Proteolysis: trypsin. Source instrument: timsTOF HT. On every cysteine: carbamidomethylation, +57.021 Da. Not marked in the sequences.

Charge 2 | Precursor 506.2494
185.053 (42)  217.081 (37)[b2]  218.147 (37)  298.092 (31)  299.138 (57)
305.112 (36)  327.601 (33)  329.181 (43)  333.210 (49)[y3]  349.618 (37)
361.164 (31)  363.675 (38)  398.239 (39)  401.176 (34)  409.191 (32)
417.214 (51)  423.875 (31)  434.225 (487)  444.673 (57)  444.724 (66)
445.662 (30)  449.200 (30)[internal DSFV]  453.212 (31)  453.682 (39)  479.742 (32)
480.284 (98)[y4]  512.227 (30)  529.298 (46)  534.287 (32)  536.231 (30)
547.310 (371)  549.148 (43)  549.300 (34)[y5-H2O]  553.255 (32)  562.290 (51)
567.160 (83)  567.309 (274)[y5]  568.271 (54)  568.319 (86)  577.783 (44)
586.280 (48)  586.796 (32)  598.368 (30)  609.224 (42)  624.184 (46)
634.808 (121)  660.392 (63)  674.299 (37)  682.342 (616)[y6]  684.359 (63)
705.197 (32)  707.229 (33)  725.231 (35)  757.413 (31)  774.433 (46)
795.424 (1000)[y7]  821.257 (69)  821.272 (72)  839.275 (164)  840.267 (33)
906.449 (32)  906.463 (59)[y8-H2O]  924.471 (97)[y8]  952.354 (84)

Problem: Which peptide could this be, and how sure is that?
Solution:
#1 SELDSFVSK - firm

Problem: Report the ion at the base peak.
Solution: The peak at m/z 795.424 is the ion y7, which here means the last 7 residues (LDSFVSK), charge 1+.

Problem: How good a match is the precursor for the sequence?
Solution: Calculation gives m/z 506.2533, hence an error of -7.7 ppm.

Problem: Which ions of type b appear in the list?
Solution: b2.